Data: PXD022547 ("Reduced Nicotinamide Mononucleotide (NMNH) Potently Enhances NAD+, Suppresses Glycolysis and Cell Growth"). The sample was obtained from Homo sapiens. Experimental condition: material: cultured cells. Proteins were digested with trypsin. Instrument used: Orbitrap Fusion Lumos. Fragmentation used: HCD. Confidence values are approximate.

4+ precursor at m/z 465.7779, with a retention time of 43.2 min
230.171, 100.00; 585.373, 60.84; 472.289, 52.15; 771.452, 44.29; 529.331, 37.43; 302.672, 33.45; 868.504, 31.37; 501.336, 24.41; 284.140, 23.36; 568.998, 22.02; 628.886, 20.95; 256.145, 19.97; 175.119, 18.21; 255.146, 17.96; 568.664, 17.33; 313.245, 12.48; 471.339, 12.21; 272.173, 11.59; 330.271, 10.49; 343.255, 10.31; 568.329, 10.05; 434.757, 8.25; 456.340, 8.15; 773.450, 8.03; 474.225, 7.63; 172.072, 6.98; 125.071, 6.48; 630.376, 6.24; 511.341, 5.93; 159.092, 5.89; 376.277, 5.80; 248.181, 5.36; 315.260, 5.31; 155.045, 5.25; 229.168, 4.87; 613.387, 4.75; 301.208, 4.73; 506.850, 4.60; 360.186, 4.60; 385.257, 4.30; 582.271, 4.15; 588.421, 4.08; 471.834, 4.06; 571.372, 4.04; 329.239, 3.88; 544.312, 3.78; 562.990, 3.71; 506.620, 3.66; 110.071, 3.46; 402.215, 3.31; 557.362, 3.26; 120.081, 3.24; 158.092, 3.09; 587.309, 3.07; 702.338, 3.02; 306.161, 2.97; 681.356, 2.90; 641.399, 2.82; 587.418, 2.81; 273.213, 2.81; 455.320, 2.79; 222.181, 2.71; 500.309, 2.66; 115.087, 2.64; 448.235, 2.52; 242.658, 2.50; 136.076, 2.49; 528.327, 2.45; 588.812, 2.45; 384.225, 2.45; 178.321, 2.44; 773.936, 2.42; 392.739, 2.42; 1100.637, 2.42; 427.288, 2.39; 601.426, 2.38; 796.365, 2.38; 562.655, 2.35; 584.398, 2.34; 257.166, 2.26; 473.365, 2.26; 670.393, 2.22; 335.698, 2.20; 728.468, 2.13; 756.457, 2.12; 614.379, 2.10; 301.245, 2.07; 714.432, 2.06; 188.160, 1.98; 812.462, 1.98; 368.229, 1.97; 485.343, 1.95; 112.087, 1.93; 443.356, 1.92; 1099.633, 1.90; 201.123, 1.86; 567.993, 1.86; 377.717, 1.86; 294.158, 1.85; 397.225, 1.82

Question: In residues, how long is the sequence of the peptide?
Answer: A total of 11 residues.

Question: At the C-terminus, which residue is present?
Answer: Arginine, written R.

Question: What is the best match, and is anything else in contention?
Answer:
#1 (+229.16)-ILQK(+229.16)AEDLC(+57.02)RR: 99%

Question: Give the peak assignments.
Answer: immonium R-17 (112.087); y1-17 (158.092); y1 (175.119); whole tag (230.171); y4-17^2 (294.158); y4^2 (302.672); a1 (315.260); b1 (343.255); y5^2 (360.186); b2 (456.340); y3-17 (474.225); y10^3 (506.620); b5^2 (506.850); b6^2 (571.372); b3 (584.398); y4-17 (587.309); b7^2 (628.886); y5-17 (702.338)